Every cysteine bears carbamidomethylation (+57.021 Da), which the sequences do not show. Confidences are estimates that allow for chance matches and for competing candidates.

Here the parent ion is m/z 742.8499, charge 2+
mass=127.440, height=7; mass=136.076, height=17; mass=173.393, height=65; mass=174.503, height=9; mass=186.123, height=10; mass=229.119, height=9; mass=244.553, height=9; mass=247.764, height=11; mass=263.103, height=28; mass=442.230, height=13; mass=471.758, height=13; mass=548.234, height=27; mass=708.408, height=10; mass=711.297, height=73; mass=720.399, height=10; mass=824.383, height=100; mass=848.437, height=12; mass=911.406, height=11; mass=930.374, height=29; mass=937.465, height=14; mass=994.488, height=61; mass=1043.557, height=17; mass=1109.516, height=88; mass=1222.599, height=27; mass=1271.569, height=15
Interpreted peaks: 711.297: y5, 824.383: y6, 994.488: y8, 1109.516: y9, 1222.599: y10, 263.103: b2, 548.234: b5, 937.465: b8, 229.119: int(DI), 136.076: immonium Y
Possible peptides: {"FDIDGLLYDEER": "99%"}
Modifications: none
Calculated mass: 1483.6831 Da
Intensity explained: 65%
Bond coverage: 7 of 11
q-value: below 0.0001
Observed mass: 1483.685 Da
Cleavage: one end was not made by the enzyme

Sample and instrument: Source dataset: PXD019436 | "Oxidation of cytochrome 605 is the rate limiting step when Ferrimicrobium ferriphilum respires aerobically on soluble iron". Sample organism: Ferrimicrobium acidiphilum DSM 19497. Sample conditions: run type: fraction series; strain: DSM 19497; material: cells; fraction: basic reverse phase fraction 08. Proteins were subjected to digestion with trypsin. Instrument and fragmentation method: Orbitrap Fusion, HCD.